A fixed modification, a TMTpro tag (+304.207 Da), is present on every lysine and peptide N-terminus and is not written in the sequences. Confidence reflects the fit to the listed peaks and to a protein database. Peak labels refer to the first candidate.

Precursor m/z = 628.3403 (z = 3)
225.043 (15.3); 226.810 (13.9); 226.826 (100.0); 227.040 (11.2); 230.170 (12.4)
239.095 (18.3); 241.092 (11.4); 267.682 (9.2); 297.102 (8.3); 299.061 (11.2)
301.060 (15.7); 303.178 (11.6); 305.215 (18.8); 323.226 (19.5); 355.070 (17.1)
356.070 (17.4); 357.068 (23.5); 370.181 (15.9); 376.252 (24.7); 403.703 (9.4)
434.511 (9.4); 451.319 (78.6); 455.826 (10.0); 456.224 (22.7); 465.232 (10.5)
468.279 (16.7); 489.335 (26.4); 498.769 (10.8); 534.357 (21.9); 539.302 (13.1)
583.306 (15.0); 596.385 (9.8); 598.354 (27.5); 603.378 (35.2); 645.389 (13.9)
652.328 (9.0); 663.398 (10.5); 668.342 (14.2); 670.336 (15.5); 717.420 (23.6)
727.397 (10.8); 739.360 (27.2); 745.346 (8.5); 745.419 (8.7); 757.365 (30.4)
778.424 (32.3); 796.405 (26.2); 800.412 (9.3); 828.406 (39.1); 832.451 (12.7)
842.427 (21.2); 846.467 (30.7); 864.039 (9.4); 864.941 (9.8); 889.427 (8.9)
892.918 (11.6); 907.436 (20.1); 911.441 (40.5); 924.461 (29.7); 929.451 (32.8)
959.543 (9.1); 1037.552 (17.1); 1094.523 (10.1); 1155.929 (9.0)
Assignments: {"303.18": "y2", "539.30": "y4", "668.34": "y5", "796.41": "y6", "924.46": "y7", "1037.55": "y8", "376.25": "b1", "489.34": "b2", "603.38": "b3", "717.42": "b4", "846.47": "b5", "959.54": "b6", "907.44": "y7-17", "305.22": "cleaved tag"}
Putative IDs:
#1 ALNNELQQEVHQR, probability 99%
Chemical formula: C73[13C]7H132N24[15N]2O26
Mass error: +0.5 ppm
Matched intensity: 24%
Backbone bonds with an ion: 10 of 12
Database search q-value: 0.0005
Precursor neutral mass: 1881.999 Da
Order not shown by the fragments: V10-H11, Q12-R13
Probable second peptide in the scan: YDSSATLDEM(ox)K (3+), giving y1 451.32, b2 583.31, y2 598.35, b3 670.34, y3 727.40, b4 757.37, b5 828.41, y4 842.43, b6 929.45

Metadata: Proteins were proteolysed with trypsin. Acquisition was done on Orbitrap Fusion Lumos.